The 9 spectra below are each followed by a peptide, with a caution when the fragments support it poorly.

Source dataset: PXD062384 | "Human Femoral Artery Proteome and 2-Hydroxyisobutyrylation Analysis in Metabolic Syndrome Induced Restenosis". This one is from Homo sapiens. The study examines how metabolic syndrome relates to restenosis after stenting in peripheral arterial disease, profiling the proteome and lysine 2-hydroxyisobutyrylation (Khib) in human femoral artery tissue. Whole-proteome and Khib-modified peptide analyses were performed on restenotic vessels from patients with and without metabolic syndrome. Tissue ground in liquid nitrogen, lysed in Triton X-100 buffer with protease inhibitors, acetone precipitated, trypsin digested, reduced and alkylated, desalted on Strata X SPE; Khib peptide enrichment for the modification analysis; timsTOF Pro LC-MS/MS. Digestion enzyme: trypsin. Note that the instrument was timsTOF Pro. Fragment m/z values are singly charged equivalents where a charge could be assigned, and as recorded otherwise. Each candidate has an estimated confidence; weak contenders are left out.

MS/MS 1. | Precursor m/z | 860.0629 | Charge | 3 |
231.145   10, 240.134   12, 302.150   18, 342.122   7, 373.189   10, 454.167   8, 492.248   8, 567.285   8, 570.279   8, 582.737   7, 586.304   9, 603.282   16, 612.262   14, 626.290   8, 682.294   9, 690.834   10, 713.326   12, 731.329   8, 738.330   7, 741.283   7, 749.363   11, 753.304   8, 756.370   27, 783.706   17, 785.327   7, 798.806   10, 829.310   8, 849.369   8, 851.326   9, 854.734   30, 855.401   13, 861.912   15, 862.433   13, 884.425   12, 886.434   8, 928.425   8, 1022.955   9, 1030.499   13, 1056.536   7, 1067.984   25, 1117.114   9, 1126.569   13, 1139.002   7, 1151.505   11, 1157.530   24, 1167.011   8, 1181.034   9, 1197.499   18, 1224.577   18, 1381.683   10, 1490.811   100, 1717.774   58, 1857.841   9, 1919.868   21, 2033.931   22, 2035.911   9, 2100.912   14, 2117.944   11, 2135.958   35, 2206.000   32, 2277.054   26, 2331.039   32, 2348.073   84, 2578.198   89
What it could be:
1. MVAAATNNLC[Carbamidomethyl]EAANAAVQGHASQEK plus a sodium ion in place of a proton (+21.982 Da), site not determined (weak)
Fragment assignments: b3 302.150, b4 373.189, y9^2 492.248, y7 756.370, y8 884.425, b9 886.434, y20^2 1067.984, y22^2 1139.002, b11 1197.499, y14 1381.683, y18 1919.868, y19 2033.931, y20-NH3 2117.944, y21 2206.000, y22 2277.054, y23-NH3 2331.039, y23 2348.073

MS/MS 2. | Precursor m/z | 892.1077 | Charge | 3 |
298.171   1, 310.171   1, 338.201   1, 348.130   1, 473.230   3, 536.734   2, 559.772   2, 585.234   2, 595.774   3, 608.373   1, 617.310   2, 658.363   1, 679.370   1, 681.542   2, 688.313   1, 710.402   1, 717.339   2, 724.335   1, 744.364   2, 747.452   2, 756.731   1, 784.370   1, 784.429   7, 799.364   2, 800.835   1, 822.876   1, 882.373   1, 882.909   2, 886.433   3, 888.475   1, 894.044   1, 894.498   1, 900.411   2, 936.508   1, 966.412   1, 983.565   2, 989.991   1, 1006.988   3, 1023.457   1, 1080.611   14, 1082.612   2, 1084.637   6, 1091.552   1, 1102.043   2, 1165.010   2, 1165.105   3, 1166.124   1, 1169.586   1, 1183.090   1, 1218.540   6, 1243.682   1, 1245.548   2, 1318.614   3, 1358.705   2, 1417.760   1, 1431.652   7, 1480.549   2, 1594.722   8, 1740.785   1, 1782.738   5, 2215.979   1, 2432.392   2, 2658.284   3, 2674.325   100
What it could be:
1. CPFPSRPDNGFVNYPAKPTLYYK (strong)
Mods: none | Error: -1.4 ppm | Protein match: Beta-2-glycoprotein 1 (APOH, P02749)
Fragment assignments: y2 310.171, y11^2 679.370, y6 784.429, parent-NH3^3 886.433, y7-H2O 894.498, b8 900.411, y8 983.565, y9 1080.611, b21^2 1183.090, b11 1218.540, y10 1243.682, b13 1431.652, b14 1594.722, parent 2674.325

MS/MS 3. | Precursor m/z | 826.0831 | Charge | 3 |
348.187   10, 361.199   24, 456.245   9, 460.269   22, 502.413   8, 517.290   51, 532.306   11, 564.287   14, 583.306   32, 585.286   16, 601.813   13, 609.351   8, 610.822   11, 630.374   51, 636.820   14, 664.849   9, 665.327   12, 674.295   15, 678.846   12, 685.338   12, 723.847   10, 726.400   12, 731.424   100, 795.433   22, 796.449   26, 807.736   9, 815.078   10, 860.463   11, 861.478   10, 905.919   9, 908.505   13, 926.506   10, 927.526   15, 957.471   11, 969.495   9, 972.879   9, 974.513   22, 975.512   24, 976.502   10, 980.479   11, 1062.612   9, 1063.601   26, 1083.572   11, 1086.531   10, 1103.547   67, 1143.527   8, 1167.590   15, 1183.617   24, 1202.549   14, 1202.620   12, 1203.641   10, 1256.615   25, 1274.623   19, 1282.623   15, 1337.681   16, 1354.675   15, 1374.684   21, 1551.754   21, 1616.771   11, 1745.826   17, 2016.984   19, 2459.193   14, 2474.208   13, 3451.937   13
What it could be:
1. FSLLGHASISC[Carbamidomethyl]TVENETIGVWR (very strong)
Mods: carbamidomethylation on C11 | Error: +2.4 ppm | Protein match: C4b-binding protein alpha chain (C4BPA, P04003)
Fragment assignments: b3 348.187, y2 361.199, y3 460.269, y4 517.290, y10^2 601.813, y5 630.374, y12-NH3^2 723.847, b7 726.400, y6 731.424, y7 860.463, b9-H2O 908.505, b9 926.506, y8-NH3 957.471, y8 974.513, y8 iso1 975.512, b18^2 980.479, y9-NH3 1086.531, y9 1103.547, y10 1202.620, b12-H2O 1256.615, b12 1274.623, b15 1616.771, b16 1745.826, b19 2016.984

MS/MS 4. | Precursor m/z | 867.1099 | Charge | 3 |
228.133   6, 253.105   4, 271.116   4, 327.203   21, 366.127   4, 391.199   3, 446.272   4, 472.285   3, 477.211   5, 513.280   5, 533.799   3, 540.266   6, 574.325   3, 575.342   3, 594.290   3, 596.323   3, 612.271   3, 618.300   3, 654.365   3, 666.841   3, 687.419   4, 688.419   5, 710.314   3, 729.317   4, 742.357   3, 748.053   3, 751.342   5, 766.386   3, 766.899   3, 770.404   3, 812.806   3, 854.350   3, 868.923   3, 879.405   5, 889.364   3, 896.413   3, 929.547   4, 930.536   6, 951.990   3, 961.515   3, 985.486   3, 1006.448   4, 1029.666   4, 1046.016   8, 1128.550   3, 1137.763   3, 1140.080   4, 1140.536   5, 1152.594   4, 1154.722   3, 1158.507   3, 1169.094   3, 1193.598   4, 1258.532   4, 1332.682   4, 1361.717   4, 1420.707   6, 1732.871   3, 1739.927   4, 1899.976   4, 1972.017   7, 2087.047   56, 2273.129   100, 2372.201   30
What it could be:
1. NLVWN[Deamidated]AGALHYSDEVEIIQGLTR (strong)
Mods: deamidation on N5 | Error: +0.0 ppm | Protein match: Collagen alpha-1(VI) chain (COL6A1, P12109)
Fragment assignments: b2 228.133, b3 327.203, internal-YSD 366.127, y4 446.272, b4 513.280, y5 574.325, y6 687.419, y8 929.547, y20-NH3^2 1128.550, y18 1972.017, y19 2087.047, y20 2273.129, y21 2372.201

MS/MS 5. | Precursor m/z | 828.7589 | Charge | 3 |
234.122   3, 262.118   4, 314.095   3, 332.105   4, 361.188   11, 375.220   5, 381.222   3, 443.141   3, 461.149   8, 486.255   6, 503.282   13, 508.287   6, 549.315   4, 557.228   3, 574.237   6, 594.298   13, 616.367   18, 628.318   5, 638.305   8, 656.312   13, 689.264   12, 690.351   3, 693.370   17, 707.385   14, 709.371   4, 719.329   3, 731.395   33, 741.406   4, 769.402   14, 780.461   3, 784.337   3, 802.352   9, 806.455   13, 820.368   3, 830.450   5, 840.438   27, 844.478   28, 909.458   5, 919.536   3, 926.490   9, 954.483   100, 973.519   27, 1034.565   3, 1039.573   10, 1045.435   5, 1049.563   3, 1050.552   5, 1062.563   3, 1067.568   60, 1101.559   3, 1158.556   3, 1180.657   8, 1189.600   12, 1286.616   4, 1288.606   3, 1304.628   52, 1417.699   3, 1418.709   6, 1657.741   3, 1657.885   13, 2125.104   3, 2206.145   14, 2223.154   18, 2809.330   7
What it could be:
1. NFVASHIANILN[Deamidated]SEELDIQDLK (very strong)
Mods: deamidation on N12 | Error: +0.2 ppm | Protein match: Apolipoprotein B-100 (APOB, P04114)
Fragment assignments: a2 234.122, b2 262.118, b3 361.188, y3 375.220, internal-N[Deamidated]SEE 461.149, y4-NH3 486.255, y4 503.282, y5 616.367, a6 628.318, b6-H2O 638.305, b6 656.312, y6 731.395, a7 741.406, b7 769.402, b8 840.438, y7 844.478, a9 926.490, b9 954.483, y8 973.519, a10 1039.573, b10-H2O 1049.563, b10-NH3 1050.552, y19^2 1062.563, b10 1067.568, b11 1180.657, y10 1189.600, y11-H2O 1286.616, y11 1304.628, y12 1417.699, y12 iso1 1418.709, y20-NH3 2206.145, y20 2223.154

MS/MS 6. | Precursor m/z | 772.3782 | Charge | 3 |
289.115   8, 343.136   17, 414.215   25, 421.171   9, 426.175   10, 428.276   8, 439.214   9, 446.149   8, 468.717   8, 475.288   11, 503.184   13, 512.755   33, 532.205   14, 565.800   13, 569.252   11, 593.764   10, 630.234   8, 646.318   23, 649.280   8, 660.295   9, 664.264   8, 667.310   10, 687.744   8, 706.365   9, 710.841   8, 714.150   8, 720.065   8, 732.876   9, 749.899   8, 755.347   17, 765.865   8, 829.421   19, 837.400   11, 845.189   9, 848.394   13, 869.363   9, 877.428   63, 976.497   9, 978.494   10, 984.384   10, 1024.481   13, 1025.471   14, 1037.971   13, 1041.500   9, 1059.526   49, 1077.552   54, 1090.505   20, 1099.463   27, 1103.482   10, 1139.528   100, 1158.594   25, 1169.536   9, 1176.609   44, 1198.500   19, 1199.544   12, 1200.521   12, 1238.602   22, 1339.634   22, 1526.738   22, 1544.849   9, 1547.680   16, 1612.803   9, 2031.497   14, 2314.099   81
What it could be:
1. KLYHSEAFTVN[Deamidated]FGDTEEAKK (strong)
Mods: deamidation on N11 | Error: +0.4 ppm | Protein match: Alpha-1-antitrypsin (SERPINA1, P01009)
Fragment assignments: internal-LYH 414.215, internal-FGDT 421.171, y8^2 439.214, y4 475.288, y9^2 512.755, b11^2 646.318, b12-H2O^2 710.841, b7 829.421, y8 877.428, b8 976.497, y9 1024.481, b9-H2O 1059.526, b9 1077.552, y10 1139.528, b10-H2O 1158.594, b10 1176.609, y11 1238.602, y12 1339.634

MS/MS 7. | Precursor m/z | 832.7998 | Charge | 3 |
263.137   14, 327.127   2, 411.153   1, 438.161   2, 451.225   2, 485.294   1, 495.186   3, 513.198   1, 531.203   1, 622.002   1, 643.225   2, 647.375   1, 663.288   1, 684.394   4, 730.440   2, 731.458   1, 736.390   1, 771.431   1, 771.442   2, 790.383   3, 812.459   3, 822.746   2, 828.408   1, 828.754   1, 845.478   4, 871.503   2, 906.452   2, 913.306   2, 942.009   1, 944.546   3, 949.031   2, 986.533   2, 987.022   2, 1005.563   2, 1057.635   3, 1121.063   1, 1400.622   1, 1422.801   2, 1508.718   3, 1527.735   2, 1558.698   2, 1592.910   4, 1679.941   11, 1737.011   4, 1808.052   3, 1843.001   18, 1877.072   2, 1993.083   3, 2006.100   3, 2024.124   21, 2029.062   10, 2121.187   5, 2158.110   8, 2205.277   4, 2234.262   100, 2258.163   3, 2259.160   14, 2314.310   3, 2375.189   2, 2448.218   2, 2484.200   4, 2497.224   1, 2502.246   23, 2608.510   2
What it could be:
1. KLPPLPSLTSQPHQVLASEPIPF (very weak)
Fragment assignments: y2 263.137, b15^2 812.459, b16 1737.011, b17 1808.052, b18-H2O 1877.072, b19-H2O 2006.100, b19 2024.124, b20 2121.187, b21 2234.262, b22-NH3 2314.310

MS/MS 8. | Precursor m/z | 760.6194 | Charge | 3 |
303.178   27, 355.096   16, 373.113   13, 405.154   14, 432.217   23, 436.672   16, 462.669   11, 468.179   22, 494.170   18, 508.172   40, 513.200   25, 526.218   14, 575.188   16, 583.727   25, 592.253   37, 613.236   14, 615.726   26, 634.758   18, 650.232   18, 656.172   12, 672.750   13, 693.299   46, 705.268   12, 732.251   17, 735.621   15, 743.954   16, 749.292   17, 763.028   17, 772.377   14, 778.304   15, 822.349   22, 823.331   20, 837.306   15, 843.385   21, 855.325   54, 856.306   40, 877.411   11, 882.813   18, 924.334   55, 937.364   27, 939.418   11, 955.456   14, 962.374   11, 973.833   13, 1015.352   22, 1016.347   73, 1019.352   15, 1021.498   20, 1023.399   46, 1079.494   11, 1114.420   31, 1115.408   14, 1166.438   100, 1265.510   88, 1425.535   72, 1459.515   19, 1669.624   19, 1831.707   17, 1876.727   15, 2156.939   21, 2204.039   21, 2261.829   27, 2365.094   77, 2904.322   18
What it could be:
1. KC[Carbamidomethyl]C[Carbamidomethyl]YDGAC[Carbamidomethyl]VNN[Deamidated]DETC[Carbamidomethyl]EQR (weak)
2. KC[Carbamidomethyl]C[Carbamidomethyl]YDGAC[Carbamidomethyl]VN[Deamidated]NDETC[Carbamidomethyl]EQR (weak)
Localization is not certain.
Protein match: Complement C5 (C5, P01031)
Fragment assignments (top candidate): y2 303.178, y3 432.217, b8^2 508.172, y9^2 583.727, y4 592.253, y5 693.299, y6 822.349, b7-H2O 837.306, b7 855.325, y7 937.364, b8 1015.352, b9 1114.420, y9 1166.438, y10 1265.510, y11 1425.535, y15 1831.707

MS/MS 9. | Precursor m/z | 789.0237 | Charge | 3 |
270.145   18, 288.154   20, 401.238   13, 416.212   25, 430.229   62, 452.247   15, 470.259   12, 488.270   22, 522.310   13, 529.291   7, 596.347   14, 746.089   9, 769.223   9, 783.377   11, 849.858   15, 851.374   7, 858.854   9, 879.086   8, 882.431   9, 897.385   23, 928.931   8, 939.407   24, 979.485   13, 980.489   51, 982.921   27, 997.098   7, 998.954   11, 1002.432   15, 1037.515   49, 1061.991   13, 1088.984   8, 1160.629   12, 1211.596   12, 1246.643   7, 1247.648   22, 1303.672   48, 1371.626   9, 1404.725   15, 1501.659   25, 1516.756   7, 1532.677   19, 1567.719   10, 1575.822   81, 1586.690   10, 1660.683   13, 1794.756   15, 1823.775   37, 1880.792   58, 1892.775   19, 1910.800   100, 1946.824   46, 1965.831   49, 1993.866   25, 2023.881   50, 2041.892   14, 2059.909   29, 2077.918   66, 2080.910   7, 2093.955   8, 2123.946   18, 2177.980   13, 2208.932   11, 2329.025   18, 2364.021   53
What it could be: none found